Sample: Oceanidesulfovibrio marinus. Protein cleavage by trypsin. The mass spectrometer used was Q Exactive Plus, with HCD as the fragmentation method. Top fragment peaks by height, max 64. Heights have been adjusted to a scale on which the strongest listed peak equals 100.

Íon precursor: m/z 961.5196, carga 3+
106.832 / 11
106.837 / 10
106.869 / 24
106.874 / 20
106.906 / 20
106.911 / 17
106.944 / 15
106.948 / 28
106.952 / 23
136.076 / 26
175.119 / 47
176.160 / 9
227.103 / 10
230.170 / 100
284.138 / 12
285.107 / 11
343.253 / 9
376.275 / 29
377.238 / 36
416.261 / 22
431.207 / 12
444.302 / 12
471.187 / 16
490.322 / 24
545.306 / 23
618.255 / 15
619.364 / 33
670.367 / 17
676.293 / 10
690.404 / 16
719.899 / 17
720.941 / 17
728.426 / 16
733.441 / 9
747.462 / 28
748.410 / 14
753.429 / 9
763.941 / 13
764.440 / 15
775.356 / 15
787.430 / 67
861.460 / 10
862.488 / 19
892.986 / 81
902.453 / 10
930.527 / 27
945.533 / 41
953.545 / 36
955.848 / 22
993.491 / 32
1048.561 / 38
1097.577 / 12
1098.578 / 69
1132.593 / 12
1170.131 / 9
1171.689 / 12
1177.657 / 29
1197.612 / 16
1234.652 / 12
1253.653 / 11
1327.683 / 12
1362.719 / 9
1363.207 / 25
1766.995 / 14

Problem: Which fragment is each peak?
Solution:
mz,ion
175.12,y1 +R
416.26,y3 +LQ
545.31,y4 +E
787.43,y6 +LE
902.45,y7 +D
1098.58,y9 +PV
728.43,y10++ +K[+229.1629]
763.94,y11++ +A
945.53,y14++ +SYL
1132.59,y18++
1253.65,y20++ +LE
377.24,b1 +[+229.1629]-F
490.32,b2 +L
619.36,b3 +E
690.40,b4 +A
993.49,b7 +GMD
892.99,b12++
1048.56,b15++ +PVD
955.85,precursor-NH3+++
136.08,imm(Y)
230.17,intact tag
764.44,y11++ 13C

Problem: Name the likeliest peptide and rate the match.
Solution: [+229.1629]-FLEAGMDSYLAK[+229.1629]PVDLEELQR
Estimated confidence: 0.99
Lower-ranked matches: n/a

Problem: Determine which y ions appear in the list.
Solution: y1, y3, y4, y6, y7, y9, y10, y11, y14, y18 and y20.

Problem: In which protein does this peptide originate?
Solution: histidine kinase (E8L03_01610, A0ABX6ND74), residues 1453 to 1473 (other genes whose proteins hold it: 1).